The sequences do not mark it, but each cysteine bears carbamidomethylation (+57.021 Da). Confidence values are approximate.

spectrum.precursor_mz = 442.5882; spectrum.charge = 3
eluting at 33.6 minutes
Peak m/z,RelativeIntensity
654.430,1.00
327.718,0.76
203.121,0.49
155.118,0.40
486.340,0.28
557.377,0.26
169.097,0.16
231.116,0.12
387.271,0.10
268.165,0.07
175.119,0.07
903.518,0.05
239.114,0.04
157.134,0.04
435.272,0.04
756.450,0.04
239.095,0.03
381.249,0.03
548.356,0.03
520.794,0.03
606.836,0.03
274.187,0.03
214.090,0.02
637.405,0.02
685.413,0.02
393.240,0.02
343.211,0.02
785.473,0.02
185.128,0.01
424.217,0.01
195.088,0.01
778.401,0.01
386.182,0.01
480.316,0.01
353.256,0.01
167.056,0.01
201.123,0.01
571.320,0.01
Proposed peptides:
1. LATHFAHLFIR, 0.90
Chemical formula: C64H96N18O13
Calculated monoisotopic mass: 1324.7404 Da
Error: +1.8 ppm
Backbone bonds with an ion: 9 of 10
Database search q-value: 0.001
Residues whose order the peaks leave open: F9-I10
Interpreted peaks: 157.134 is a(2) | 175.119 is y(1) | 185.128 is b(2) | 268.165 is b(3)-H2O | 343.211 is y(5)++ | 435.272 is y(3) | 520.794 is y(8)++ | 548.356 is y(4) | 571.320 is y(9)++ | 606.836 is y(10)++ | 685.413 is y(5) | 756.450 is y(6) | 778.401 is b(7) | 903.518 is y(7)

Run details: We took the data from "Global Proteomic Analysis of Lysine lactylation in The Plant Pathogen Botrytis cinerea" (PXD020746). The sample was digested using trypsin. Instrument used: Q Exactive HF. Fragmentation used: HCD.